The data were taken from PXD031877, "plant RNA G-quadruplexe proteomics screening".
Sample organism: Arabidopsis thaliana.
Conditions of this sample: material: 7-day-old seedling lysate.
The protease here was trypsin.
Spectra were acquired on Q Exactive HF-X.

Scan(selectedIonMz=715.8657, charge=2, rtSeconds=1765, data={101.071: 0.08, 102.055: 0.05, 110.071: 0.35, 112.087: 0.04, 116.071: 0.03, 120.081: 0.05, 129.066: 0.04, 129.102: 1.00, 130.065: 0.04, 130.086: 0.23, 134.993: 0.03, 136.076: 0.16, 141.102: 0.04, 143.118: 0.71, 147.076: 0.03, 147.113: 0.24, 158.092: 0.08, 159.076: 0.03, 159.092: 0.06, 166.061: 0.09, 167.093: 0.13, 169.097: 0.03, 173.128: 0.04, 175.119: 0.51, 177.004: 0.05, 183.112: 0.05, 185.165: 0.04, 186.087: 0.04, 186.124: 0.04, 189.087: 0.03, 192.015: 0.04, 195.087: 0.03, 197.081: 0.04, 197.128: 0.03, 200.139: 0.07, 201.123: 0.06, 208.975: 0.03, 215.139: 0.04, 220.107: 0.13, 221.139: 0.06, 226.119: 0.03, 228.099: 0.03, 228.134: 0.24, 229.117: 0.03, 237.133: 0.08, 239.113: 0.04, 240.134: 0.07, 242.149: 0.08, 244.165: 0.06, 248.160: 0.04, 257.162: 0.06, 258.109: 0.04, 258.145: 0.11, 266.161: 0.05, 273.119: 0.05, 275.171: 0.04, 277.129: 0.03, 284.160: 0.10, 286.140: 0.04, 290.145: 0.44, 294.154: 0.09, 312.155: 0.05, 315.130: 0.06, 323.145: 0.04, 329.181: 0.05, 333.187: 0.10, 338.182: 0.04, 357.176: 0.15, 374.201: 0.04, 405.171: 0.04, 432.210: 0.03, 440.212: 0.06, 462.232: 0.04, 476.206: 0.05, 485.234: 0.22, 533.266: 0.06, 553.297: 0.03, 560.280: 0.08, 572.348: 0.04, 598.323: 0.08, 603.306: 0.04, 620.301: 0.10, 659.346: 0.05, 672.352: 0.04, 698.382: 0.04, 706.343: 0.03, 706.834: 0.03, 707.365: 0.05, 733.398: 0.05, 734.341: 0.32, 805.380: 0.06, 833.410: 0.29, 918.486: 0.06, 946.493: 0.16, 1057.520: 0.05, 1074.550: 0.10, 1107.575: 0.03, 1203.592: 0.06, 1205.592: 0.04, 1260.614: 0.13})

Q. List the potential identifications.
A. [Carbamidomethyl]-LGEQLVNSAEGTR
Estimated confidence: high

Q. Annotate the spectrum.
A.
143.118: a1
175.119: y1
734.341: y7
833.410: y8
228.134: b2
485.234: b4
946.493: y9
357.176: b3
1260.614: y12
333.187: y3
1074.550: y10
620.301: y6
598.323: b5
101.071: imm. Q
158.092: y1-NH3
200.139: a2
1203.592: y11
315.130: int. GEQ
533.266: y5
102.055: imm. E
329.181: a3
1057.520: y10-NH3
273.119: int. NSA
462.232: y4
258.109: int. AEG
112.087: imm. R-NH3

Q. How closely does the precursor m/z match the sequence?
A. The error is +0.5 ppm, given a calculated m/z of 715.8653.

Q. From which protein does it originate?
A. Dynamin-2A (DRP2A, Q9SE83), residues 323 to 335; number of other genes with the same peptide: 3.

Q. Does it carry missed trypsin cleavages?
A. No, none.